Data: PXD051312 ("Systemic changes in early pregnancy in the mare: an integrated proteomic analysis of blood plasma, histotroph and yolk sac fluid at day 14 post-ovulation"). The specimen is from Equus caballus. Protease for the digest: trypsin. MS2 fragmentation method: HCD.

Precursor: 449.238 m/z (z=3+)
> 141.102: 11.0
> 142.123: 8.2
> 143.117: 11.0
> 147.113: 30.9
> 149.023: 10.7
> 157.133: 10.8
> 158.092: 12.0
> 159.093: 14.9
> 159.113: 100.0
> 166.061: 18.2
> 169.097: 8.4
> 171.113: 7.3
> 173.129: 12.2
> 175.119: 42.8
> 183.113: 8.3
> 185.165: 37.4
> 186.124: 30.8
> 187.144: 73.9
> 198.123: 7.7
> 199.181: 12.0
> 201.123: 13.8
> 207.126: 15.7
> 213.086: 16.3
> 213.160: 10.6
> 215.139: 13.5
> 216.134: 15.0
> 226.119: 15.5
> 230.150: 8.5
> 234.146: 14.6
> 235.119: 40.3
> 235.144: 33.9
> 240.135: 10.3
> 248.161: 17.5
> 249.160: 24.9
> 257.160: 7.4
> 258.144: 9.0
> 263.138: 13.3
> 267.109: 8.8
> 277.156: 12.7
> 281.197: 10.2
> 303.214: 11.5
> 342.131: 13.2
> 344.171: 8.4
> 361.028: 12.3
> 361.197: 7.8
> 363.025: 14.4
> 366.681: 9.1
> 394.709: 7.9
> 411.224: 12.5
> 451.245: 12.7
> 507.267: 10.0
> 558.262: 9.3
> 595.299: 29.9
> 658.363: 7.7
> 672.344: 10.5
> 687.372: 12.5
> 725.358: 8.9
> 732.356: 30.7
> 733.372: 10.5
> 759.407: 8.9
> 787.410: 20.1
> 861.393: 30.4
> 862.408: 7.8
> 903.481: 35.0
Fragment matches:
* 159.113 = a2
* 175.119 = y1
* 732.356 = y5
* 861.393 = y6
* 595.299 = y4
* 226.119 = b3-H2O
* 216.134 = a3
* 159.093 = imm W
* 158.092 = y1-NH3
* 366.681 = y5++
* 169.097 = b2-H2O
* 344.171 = y2-NH3
* 361.197 = y2
Peptide call: SVGKIEHSFWR, probability 0.99
Modifications: none
Explained intensity: 29%
Cleavages seen: 5 of 10
Protein: DNA damage-binding protein 1 (DDB1, A0A9L0SEP4)
Position in protein: 1210-1220
Precursor neutral mass: 1344.692 Da
Stretches of unproven order: S1-I5, S8-F9